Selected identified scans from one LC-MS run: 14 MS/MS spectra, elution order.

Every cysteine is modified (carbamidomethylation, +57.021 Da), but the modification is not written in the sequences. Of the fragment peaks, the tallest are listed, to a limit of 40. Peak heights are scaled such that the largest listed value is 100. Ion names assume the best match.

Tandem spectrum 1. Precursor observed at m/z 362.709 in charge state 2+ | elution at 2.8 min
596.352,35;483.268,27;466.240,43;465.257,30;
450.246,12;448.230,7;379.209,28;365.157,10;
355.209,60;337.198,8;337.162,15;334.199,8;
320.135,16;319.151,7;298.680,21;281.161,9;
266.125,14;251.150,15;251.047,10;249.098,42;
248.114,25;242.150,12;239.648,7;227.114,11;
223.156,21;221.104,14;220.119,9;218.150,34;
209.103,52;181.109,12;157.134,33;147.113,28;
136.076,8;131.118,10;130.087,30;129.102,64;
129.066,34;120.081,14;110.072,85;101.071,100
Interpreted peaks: 147.113 = y1 +K, 218.150 = y2 +A, 355.209 = y3 +H, 483.268 = y4 +Q, 596.352 = y5 +L, 298.680 = y5^2, 334.199 = y6^2 +A, 129.066 = b2 +GA, 242.150 = b3 +L, 129.102 = y1-H2O, 130.087 = y1-NH3, 337.198 = y3-H2O, 465.257 = y4-H2O, 466.240 = y4-NH3, 101.071 = a2, 181.109 = int. HA-CO, 209.103 = int. HA, 266.125 = int. QH, 337.162 = int. QHA, 379.209 = int. LQH, 450.246 = int. ALQH, 110.072 = immonium H
Top hit: GALQHAK
Estimated confidence: near certain
Not ruled out: none close
Modified residues: none; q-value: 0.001

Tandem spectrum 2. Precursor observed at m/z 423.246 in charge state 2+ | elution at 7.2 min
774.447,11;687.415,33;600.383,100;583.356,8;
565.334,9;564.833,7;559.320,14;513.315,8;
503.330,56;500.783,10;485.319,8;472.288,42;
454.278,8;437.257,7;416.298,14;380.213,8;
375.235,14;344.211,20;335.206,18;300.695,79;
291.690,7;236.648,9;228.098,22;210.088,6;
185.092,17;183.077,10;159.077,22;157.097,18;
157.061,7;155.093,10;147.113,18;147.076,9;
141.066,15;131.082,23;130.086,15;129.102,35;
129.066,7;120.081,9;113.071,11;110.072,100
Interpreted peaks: 147.113 = y1 +K, 416.298 = y3 +LR, 503.330 = y4 +S, 600.383 = y5 +P, 300.695 = y5^2, 687.415 = y6 +S, 344.211 = y6^2, 774.447 = y7 +S, 159.077 = b2 +AS, 129.102 = y1-H2O, 130.086 = y1-NH3, 485.319 = y4-H2O, 583.356 = y5-NH3, 291.690 = y5-H2O^2, 335.206 = y6-H2O^2, 141.066 = b2-H2O, 228.098 = b3-H2O, 131.082 = a2, 157.097 = int. SP-CO, 185.092 = int. SP, 454.278 = int. PSLR
Top hit: ASSPSLRK
Estimated confidence: near certain
Not ruled out: none close
Modified residues: none; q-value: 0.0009

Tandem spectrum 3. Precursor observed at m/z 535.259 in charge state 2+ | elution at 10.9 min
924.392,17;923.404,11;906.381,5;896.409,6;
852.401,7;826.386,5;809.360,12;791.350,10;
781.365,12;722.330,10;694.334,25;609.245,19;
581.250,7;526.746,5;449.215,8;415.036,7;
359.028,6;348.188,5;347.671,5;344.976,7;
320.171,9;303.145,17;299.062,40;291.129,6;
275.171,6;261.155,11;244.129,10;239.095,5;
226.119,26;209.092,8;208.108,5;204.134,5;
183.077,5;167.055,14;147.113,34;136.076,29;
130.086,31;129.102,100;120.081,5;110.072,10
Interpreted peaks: 147.113 = y1 +K, 261.155 = y2 +N, 348.188 = y3 +S, 320.171 = b2 +YR, 449.215 = b3 +E, 609.245 = b4 +C, 722.330 = b5 +L, 809.360 = b6 +S, 923.404 = b7 +N, 129.102 = y1-H2O, 130.086 = y1-NH3, 244.129 = y2-NH3, 303.145 = b2-NH3, 791.350 = b6-H2O, 906.381 = b7-NH3, 581.250 = a4, 694.334 = a5, 781.365 = a6, 526.746 = prec-NH3^2, 136.076 = immonium Y
Top hit: YRECLSNK
Estimated confidence: near certain
Not ruled out: none close
Modified residues: only the fixed ones; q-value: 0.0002

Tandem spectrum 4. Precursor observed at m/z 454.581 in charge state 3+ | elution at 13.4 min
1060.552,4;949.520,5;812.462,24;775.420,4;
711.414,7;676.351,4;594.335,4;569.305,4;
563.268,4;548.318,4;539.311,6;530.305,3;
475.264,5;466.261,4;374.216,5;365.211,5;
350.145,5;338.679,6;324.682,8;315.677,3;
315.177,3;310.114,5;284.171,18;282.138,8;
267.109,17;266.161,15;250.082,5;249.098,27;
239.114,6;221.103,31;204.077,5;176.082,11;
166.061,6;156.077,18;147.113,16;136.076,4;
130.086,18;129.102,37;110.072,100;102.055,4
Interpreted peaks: 147.113 = y1 +K, 284.171 = y2 +H, 569.305 = y5 +IGD, 548.318 = y10^2, 267.109 = b2 +EH, 129.102 = y1-H2O, 130.086 = y1-NH3, 266.161 = y2-H2O, 539.311 = y10-H2O^2, 249.098 = b2-H2O, 350.145 = b3-H2O, 563.268 = b5-H2O, 282.138 = b5-H2O^2, 676.351 = b6-H2O, 338.679 = b6-H2O^2, 775.420 = b7-H2O, 1060.552 = b10-H2O, 102.055 = a1, 239.114 = a2, 310.114 = int. GDH, 315.177 = int. TGR, 110.072 = immonium H
Top hit: EHTGRLVIGDHK
Estimated confidence: very likely
Not ruled out: none close
Modified residues: none; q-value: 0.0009

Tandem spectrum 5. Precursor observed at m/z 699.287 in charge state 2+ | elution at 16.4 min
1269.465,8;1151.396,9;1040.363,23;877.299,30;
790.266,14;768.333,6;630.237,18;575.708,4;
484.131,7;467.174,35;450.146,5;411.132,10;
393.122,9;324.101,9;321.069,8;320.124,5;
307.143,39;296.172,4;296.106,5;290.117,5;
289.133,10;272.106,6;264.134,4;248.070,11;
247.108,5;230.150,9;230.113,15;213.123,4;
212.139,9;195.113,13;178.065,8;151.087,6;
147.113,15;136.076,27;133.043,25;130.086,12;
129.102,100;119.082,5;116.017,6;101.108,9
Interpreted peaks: 147.113 = y1 +K, 307.143 = y2 +C, 467.174 = y3 +C, 630.237 = y4 +Y, 790.266 = y5 +C, 877.299 = y6 +S, 1040.363 = y7 +Y, 1269.465 = y9 +TQ, 230.150 = b2 +KT, 768.333 = b6, 129.102 = y1-H2O, 130.086 = y1-NH3, 289.133 = y2-H2O, 290.117 = y2-NH3, 450.146 = y3-NH3, 1151.396 = y8-NH3, 575.708 = y8-H2O^2, 212.139 = b2-H2O, 213.123 = b2-NH3, 101.108 = a1, 230.113 = int. TQ, 248.070 = int. SC, 296.106 = int. CY-CO, 321.069 = int. CC, 324.101 = int. CY, 393.122 = int. YSC-H2O, 411.132 = int. YSC, 484.131 = int. CYC, 133.043 = immonium C(cam), 136.076 = immonium Y
Top hit: KTQYSCYCCK
Estimated confidence: near certain
Not ruled out: none close
Modified residues: only the fixed ones; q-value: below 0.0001

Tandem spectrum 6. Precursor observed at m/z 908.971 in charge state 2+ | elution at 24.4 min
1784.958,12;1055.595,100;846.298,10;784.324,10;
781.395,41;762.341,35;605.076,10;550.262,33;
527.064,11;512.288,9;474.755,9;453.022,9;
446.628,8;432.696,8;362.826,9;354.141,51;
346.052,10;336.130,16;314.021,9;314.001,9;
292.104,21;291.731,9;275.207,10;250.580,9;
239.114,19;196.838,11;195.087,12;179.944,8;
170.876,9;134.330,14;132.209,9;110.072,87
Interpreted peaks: 275.207 = y2 +KK, 1055.595 = y9, 239.114 = b2 +HT, 354.141 = b3 +D, 550.262 = b5 +PV, 762.341 = b7 +PD, 781.395 = y14-NH3^2, 336.130 = b3-H2O, 110.072 = immonium H
Top hit: HTDPVPDPRAVNQDKK
Estimated confidence: very likely
Not ruled out: none close
Modified residues: none; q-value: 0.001

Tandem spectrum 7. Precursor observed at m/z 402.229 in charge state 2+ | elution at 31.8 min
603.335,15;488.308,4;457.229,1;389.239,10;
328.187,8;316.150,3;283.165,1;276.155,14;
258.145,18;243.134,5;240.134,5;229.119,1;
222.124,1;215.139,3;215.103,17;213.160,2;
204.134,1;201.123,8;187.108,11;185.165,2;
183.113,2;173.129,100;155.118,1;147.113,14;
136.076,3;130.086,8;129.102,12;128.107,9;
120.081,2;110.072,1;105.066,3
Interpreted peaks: 147.113 = y1 +K, 276.155 = y2 +E, 389.239 = y3 +I, 488.308 = y4 +V, 603.335 = y5 +D, 201.123 = b2 +SI, 316.150 = b3 +D, 129.102 = y1-H2O, 130.086 = y1-NH3, 258.145 = y2-H2O, 183.113 = b2-H2O, 173.129 = a2, 185.165 = int. VI-CO, 187.108 = int. DV-CO, 213.160 = int. VI, 215.103 = int. DV, 215.139 = int. IE-CO, 229.119 = int. ID, 243.134 = int. IE, 328.187 = int. IDV, 457.229 = int. DVIE
Top hit: SIDVIEK
Estimated confidence: very likely
Not ruled out: none close
Modified residues: none; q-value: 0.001

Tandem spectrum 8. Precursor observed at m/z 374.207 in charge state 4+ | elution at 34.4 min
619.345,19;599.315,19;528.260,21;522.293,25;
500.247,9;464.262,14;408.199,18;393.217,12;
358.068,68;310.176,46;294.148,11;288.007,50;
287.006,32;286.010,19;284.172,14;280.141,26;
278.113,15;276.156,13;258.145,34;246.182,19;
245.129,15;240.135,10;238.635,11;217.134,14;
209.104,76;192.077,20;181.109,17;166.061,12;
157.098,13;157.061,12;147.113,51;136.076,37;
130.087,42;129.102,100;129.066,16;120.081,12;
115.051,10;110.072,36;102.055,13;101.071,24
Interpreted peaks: 147.113 = y1 +K, 276.156 = y2 +E, 209.104 = b2 +AH, 280.141 = b3 +A, 408.199 = b4 +Q, 129.102 = y1-H2O, 130.087 = y1-NH3, 258.145 = y2-H2O, 181.109 = a2, 500.247 = int. REVD, 101.071 = immonium Q, 102.055 = immonium E, 110.072 = immonium H
Top hit: AHAQLVREVDVEK
Estimated confidence: very likely
Not ruled out: none close
Modified residues: none; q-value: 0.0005

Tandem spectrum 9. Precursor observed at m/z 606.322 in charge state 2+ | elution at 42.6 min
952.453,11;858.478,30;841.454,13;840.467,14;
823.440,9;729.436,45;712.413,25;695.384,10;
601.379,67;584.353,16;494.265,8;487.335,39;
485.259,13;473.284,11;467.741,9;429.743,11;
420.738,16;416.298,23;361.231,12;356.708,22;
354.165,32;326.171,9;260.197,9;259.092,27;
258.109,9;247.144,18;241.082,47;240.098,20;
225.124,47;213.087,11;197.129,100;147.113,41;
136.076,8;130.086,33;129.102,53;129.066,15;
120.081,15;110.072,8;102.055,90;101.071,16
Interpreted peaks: 147.113 = y1 +K, 260.197 = y2 +L, 416.298 = y3 +R, 487.335 = y4 +A, 601.379 = y5 +N, 729.436 = y6 +Q, 858.478 = y7 +E, 429.743 = y7^2, 494.265 = y8^2 +E, 225.124 = b2 +(pyro)-QL, 354.165 = b3 +E, 952.453 = b8, 129.102 = y1-H2O, 130.086 = y1-NH3, 584.353 = y5-NH3, 712.413 = y6-NH3, 356.708 = y6-NH3^2, 840.467 = y7-H2O, 841.454 = y7-NH3, 420.738 = y7-H2O^2, 485.259 = y8-H2O^2, 197.129 = a2, 326.171 = a3, 240.098 = int. EQ-H2O, 241.082 = int. EE-H2O, 258.109 = int. EQ, 259.092 = int. EE, 101.071 = immonium Q, 102.055 = immonium E
Top hit: (pyro)-QLEEQNARLK
Estimated confidence: near certain
Not ruled out: none close
Modified residues: cyclisation to pyroglutamate on the N-terminus; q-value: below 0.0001

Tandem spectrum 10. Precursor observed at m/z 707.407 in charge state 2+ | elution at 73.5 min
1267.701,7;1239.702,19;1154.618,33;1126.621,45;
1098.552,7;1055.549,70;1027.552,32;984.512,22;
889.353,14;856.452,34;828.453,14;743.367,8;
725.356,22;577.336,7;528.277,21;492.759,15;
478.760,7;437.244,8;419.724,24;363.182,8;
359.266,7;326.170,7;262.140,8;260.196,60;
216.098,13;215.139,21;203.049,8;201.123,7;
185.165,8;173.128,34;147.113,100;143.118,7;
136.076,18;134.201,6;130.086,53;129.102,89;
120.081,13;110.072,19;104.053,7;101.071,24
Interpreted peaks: 147.113 = y1 +K, 260.196 = y2 +L, 359.266 = y3 +V, 743.367 = b6, 856.452 = b7 +L, 984.512 = b8 +Q, 492.759 = b8^2, 1055.549 = b9 +A, 528.277 = b9^2, 1154.618 = b10 +V, 1267.701 = b11 +L, 129.102 = y1-H2O, 130.086 = y1-NH3, 577.336 = y10-H2O^2, 326.170 = b3-H2O, 725.356 = b6-H2O, 363.182 = b6-H2O^2, 419.724 = b7-H2O^2, 215.139 = a2, 828.453 = a7, 1027.552 = a9, 1126.621 = a10, 1239.702 = a11, 101.071 = immonium Q
Top hit: EITRENLQAVLK
Estimated confidence: near certain
Not ruled out: none close
Modified residues: none; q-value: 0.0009

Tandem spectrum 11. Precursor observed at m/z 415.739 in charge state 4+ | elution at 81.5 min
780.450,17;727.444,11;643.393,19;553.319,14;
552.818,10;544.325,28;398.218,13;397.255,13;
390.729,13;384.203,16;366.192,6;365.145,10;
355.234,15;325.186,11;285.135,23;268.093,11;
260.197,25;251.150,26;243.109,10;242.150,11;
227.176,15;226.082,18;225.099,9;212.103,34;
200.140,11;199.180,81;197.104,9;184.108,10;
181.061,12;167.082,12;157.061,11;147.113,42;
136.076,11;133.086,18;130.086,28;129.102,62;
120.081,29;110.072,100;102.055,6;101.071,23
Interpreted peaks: 147.113 = y1 +K, 260.197 = y2 +L, 397.255 = y3 +H, 544.325 = y4 +F, 643.393 = y5 +V, 780.450 = y6 +H, 390.729 = y6^2, 552.818 = y9^2 +PNL, 227.176 = b2 +LI, 355.234 = b3 +Q, 129.102 = y1-H2O, 130.086 = y1-NH3, 199.180 = a2, 184.108 = int. PN-CO, 212.103 = int. PN, 242.150 = int. IQ, 243.109 = int. QN, 251.150 = int. LH, 285.135 = int. FH, 325.186 = int. PNL, 384.203 = int. HVF, 398.218 = int. FHL, 101.071 = immonium Q, 110.072 = immonium H, 120.081 = immonium F, 553.319 = y9^2 13C
Top hit: LIQNSPNLHVFHLK
Estimated confidence: near certain
Not ruled out: none close
Modified residues: none; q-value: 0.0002

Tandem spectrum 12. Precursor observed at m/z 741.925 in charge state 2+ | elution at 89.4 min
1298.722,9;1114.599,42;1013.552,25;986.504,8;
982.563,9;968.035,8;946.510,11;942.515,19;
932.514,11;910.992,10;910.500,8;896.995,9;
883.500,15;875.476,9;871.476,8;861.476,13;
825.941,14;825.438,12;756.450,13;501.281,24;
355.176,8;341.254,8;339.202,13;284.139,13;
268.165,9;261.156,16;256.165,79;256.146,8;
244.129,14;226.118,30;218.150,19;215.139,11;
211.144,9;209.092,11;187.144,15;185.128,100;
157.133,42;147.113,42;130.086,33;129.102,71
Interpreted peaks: 147.113 = y1 +K, 218.150 = y2 +A, 501.281 = y4 +PW, 756.450 = y6 +RV, 871.476 = y7 +D, 942.515 = y8 +A, 1013.552 = y9 +A, 1114.599 = y10 +T, 1298.722 = y12 +AL, 185.128 = b2 +LA, 256.165 = b3 +A, 883.500 = b9, 982.563 = b10 +V, 129.102 = y1-H2O, 130.086 = y1-NH3, 157.133 = a2, 187.144 = int. LT-CO, 215.139 = int. LT, 226.118 = int. TAA-H2O, 244.129 = int. TAA, 256.146 = int. PW-CO, 284.139 = int. PW, 355.176 = int. PWA
Top hit: LAALTAADRVPWAK
Estimated confidence: near certain
Not ruled out: none close
Modified residues: none; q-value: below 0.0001

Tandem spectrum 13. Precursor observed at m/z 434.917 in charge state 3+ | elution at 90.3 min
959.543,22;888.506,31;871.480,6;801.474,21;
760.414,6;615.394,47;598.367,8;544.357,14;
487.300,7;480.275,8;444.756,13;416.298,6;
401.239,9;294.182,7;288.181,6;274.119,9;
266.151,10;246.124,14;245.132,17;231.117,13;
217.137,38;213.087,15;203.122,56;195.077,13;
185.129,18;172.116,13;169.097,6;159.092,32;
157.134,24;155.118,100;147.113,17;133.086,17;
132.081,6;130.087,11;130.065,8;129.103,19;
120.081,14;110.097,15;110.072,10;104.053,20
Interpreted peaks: 147.113 = y1 +K, 416.298 = y3 +RL, 544.357 = y4 +Q, 615.394 = y5 +A, 801.474 = y6 +W, 401.239 = y6^2, 888.506 = y7 +S, 444.756 = y7^2, 959.543 = y8 +A, 480.275 = y8^2, 231.117 = b2 +VM, 129.103 = y1-H2O, 130.087 = y1-NH3, 598.367 = y5-NH3, 871.480 = y7-NH3, 203.122 = a2, 157.134 = int. LA-CO, 185.129 = int. LA, 217.137 = int. ML-CO, 245.132 = int. ML, 246.124 = int. SW-CO, 274.119 = int. SW, 104.053 = immonium M, 159.092 = immonium W
Top hit: VMLASWAQRLK
Estimated confidence: near certain
Not ruled out: none close
Modified residues: none; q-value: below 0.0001

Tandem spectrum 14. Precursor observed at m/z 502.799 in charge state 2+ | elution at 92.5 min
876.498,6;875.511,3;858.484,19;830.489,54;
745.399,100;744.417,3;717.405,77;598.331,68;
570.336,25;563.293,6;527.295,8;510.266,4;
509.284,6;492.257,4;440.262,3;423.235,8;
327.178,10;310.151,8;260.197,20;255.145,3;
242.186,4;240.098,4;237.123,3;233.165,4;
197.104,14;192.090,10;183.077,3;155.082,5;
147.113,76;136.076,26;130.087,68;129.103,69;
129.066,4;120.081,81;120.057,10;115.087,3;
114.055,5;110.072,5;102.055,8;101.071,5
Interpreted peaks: 147.113 = y1 +K, 260.197 = y2 +L, 114.055 = b1 +(ac)-A, 327.178 = b3 +GR, 440.262 = b4 +I, 527.295 = b5 +S, 598.331 = b6 +A, 745.399 = b7 +F, 858.484 = b8 +L, 129.103 = y1-H2O, 130.087 = y1-NH3, 242.186 = y2-H2O, 310.151 = b3-NH3, 423.235 = b4-NH3, 509.284 = b5-H2O, 510.266 = b5-NH3, 255.145 = b5-H2O^2, 570.336 = a6, 717.405 = a7, 830.489 = a8, 120.081 = immonium F
Top hit: (ac)-AGRISAFLK
Estimated confidence: near certain
Not ruled out: none close
Modified residues: acetylation on the N-terminus; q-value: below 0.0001

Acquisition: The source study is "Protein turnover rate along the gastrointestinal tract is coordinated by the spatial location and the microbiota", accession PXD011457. This sample is of Mus musculus origin. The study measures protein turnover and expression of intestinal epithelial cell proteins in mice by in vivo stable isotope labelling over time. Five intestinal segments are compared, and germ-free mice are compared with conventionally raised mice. Digested with trypsin. Fragmented using HCD.